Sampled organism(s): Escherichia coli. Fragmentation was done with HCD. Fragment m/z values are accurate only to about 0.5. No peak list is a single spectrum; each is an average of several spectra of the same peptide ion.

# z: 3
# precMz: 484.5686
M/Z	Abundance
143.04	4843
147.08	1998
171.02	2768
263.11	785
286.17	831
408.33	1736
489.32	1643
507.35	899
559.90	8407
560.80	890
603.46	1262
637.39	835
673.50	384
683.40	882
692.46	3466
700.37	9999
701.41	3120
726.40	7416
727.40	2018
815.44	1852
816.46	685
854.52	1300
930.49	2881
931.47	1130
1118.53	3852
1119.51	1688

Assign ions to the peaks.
[(700.37, "y5"), (559.90, "y9^2"), (1118.53, "y9"), (701.41, "y5 isotope"), (930.49, "y7"), (815.44, "y6"), (408.33, "y6^2"), (1119.51, "y9 isotope"), (489.32, "y3"), (603.46, "y4"), (931.47, "y7 isotope"), (507.35, "y8-H2O^2"), (683.40, "y5-NH3"), (637.39, "b6"), (816.46, "y6 isotope")]

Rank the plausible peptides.
1) YGISTDDPNKWR, 0.99

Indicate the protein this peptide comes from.
Putative membrane protein IgaA homolog (yrfF, P45800), residues 98 to 109.

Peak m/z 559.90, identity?
Ion y9^2 is the peak at m/z 559.90: the last 9 residues (STDDPNKWR), charge 2+.

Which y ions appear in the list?
y3, y4, y5, y6, y7 and y9.

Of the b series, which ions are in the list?
b6.